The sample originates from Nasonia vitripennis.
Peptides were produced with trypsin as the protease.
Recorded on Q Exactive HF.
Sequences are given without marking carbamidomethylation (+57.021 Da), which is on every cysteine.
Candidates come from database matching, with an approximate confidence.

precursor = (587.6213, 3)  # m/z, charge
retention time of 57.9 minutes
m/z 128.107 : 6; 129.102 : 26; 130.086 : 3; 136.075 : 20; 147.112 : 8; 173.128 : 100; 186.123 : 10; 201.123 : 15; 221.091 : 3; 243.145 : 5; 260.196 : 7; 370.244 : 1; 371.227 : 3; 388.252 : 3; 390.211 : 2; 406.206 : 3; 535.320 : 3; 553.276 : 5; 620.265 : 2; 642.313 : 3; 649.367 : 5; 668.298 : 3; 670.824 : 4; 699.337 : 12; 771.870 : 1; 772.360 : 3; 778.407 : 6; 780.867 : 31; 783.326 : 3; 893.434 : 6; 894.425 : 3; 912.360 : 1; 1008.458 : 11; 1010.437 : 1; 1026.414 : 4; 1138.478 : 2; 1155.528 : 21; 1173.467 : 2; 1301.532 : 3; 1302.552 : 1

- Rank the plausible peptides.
  SIYGGKFDDENFQLK
Conf.: 99%
Alternative assignments: -

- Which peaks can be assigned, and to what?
  y1-H2O = 129.102, y1-NH3 = 130.086, imm. Y = 136.075, y1 = 147.112, a2 = 173.128, internal GK = 186.123, b2 = 201.123, internal YG = 221.091, internal GGK = 243.145, y2 = 260.196, y3-H2O = 370.244, y3-NH3 = 371.227, y3 = 388.252, internal GGKF = 390.211, internal YGGK = 406.206, y4 = 535.320, y10++ = 642.313, y5 = 649.367, y11++ = 670.824, y12++ = 699.337, y13-H2O++ = 771.870, y13-NH3++ = 772.360, y6 = 778.407, y13++ = 780.867, y7 = 893.434, y8 = 1008.458, y9 = 1155.528

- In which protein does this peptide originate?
  Peptidyl-prolyl cis-trans isomerase (100114083, K7IM71), residues 77 to 91.